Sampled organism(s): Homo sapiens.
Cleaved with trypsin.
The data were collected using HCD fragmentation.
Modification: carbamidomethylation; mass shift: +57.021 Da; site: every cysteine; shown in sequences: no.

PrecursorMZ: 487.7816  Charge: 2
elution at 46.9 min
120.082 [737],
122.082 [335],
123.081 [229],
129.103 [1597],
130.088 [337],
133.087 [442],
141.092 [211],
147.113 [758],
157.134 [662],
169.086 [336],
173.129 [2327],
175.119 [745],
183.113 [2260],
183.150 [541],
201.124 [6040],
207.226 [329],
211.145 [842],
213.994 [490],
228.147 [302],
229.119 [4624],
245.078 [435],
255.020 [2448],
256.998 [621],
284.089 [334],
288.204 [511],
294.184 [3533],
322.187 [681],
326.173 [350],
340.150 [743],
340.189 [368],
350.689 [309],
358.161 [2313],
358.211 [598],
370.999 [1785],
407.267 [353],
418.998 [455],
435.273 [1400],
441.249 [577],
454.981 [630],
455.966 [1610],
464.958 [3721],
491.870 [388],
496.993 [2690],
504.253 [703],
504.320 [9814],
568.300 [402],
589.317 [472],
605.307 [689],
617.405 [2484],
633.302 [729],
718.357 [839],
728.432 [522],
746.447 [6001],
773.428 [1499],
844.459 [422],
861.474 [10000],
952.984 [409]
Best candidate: LDELPIFK
ID confidence: confident, 99%
Calculated monoisotopic mass: 973.5484 Da | Mass error: +0.2 ppm | Explained intensity: 62% | Backbone bonds with an ion: 7 of 7 | Source protein: Histone-lysine N-methyltransferase SETD2 (SETD2, Q9BYW2) | Taxon: Homo sapiens
Ion assignments: {"147.113": "y1 +K", "294.184": "y2 +F", "407.267": "y3 +I", "504.320": "y4 +P", "617.405": "y5 +L", "746.447": "y6 +E", "861.474": "y7 +D", "229.119": "b2 +LD", "358.161": "b3 +E", "568.300": "b5 +LP", "129.103": "y1-H2O", "130.088": "y1-NH3", "728.432": "y6-H2O", "340.150": "b3-H2O", "201.124": "a2", "183.150": "int LP-CO", "211.145": "int LP", "245.078": "int DE", "340.189": "int ELP", "358.211": "int PIF", "120.082": "Imm-F"}